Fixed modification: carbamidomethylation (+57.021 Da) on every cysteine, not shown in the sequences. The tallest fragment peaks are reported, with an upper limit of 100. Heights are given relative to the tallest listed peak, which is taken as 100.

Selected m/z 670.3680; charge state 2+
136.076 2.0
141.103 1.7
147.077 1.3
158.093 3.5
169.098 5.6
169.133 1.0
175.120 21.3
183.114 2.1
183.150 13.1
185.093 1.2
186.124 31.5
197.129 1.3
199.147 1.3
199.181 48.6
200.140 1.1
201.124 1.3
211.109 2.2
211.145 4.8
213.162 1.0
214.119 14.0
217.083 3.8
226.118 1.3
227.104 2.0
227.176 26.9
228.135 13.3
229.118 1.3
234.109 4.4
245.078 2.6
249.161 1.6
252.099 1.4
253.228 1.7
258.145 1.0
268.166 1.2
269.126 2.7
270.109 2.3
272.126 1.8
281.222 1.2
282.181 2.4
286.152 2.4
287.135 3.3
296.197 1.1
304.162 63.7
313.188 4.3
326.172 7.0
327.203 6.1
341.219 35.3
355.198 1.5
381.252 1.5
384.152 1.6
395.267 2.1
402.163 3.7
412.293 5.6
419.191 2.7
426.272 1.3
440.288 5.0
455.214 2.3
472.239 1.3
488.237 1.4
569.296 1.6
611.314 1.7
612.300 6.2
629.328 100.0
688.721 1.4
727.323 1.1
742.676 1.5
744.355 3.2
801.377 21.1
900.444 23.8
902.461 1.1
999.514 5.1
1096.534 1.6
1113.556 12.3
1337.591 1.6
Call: IINVVGDPIDER
Confidence: secure, 99%
Close rivals: none
Molecular formula: C58H98N16O20 | Precursor error: +5.3 ppm | Explained intensity: 90% | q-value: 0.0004 | Organism: Mytilus galloprovincialis | Measured neutral mass: 1338.721 Da | Order taken from the database: P8-I9
Labelled peaks: 158.093: y1-NH3, 175.120: y1, 183.150: int(PI-CO), 186.124: int(NV-CO), 199.181: a2, 200.140: int(IN-CO), 201.124: int(ID-CO), 211.145: int(PI), 214.119: int(NV), 217.083: int(DE-CO), 227.176: b2, 228.135: int(IN), 229.118: int(ID), 245.078: int(DE), 270.109: int(GDP), 272.126: int(VGD), 286.152: y2-H2O, 287.135: y2-NH3, 304.162: y2, 313.188: int(NVV), 326.172: int(DPI), 327.203: int(INV), 341.219: b3, 402.163: y3-NH3, 412.293: a4, 419.191: y3, 426.272: int(INVV), 440.288: b4, 455.214: int(PIDE), 611.314: y5-H2O, 612.300: y5-NH3, 629.328: y5, 727.323: y6-NH3, 744.355: y6, 801.377: y7, 900.444: y8, 999.514: y9, 1096.534: y10-NH3, 1113.556: y10

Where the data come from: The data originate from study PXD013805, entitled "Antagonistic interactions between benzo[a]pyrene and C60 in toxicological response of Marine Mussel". The analysed material came from Mytilus galloprovincialis. Sample details: material: digestive gland. Protein cleavage by trypsin. Spectra were acquired on LTQ Orbitrap Velos.